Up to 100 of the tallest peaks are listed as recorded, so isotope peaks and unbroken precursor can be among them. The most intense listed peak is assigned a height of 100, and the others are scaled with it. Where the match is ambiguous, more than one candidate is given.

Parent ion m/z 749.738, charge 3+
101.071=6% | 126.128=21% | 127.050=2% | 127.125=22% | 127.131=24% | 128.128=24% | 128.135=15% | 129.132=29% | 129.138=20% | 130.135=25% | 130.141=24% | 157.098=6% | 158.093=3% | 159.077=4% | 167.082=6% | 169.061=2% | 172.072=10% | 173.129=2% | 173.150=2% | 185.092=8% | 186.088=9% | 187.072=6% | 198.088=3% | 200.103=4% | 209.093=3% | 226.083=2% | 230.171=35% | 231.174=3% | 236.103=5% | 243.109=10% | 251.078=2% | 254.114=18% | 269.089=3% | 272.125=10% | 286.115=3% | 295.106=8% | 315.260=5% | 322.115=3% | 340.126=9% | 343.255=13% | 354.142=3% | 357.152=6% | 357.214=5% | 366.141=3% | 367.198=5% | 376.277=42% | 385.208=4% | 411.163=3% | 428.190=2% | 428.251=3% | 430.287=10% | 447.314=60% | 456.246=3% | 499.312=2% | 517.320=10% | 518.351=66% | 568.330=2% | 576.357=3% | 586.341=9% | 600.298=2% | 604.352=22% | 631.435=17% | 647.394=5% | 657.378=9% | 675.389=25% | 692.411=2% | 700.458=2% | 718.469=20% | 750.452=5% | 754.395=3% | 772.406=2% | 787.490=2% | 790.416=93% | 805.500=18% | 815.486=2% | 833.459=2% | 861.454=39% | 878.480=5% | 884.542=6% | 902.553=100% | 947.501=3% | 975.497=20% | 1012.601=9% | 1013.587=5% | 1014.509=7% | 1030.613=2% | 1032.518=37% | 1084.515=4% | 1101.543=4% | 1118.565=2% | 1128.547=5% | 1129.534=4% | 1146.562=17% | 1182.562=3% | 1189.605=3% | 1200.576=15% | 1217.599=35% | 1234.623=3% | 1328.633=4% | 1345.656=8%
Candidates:
1. [+229.1629]-LSSSADANGNAQPSSLAAK[+229.1629] [99%]
Elemental formula: C88[13C]8H161N25[15N]2O34
Measured neutral mass: 2246.192 Da
Ions assigned: immonium Q at 101.071; reporter ion at 126.128; reporter ion at 127.125; reporter ion at 127.131; reporter ion at 128.128; reporter ion at 128.135; reporter ion at 129.132; reporter ion at 129.138; reporter ion at 130.135; reporter ion at 130.141; internal PS-CO at 157.098; internal AN-CO at 158.093; internal SA at 159.077; internal PS-H2O at 167.082; internal NG at 172.072; internal PS at 185.092; internal AN at 186.088; internal AD at 187.072; internal AQ at 200.103; tag ion at 230.171; tag ion+i at 231.174; internal ANG at 243.109; internal PSS-H2O at 254.114; internal PSS at 272.125; internal NGN at 286.115; a1 at 315.260; b1 at 343.255; internal ANGN at 357.152; y1 at 376.277; internal PSSL at 385.208; b2 at 430.287; y2 at 447.314; internal PSSLA at 456.246; b3-H2O at 499.312; b3 at 517.320; y3 at 518.351; a4 at 576.357; b4-H2O at 586.341; b4 at 604.352; y4 at 631.435; a5 at 647.394; b5-H2O at 657.378; b5 at 675.389; y5-H2O at 700.458; y5 at 718.469; b6-H2O at 772.406; y6-H2O at 787.490; b6 at 790.416; y6 at 805.500; a7 at 833.459; b7 at 861.454; y7-H2O at 884.542; y7 at 902.553; a8 at 947.501; b8 at 975.497; y8-H2O at 1012.601; y8-NH3 at 1013.587; b9-H2O at 1014.509; y8 at 1030.613; b9 at 1032.518; a10 at 1118.565; b10-H2O at 1128.547; b10-NH3 at 1129.534; b10 at 1146.562; a11 at 1189.605; b11-NH3 at 1200.576; b11 at 1217.599; b12-NH3 at 1328.633; b12 at 1345.656

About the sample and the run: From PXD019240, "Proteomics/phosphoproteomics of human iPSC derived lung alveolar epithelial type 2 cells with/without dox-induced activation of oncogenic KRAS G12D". The material is from Homo sapiens. Proteins were cut into peptides with trypsin. For these measurements the instrument was Q Exactive HF-X. Charge deconvolution was applied to those fragments whose charge was readable.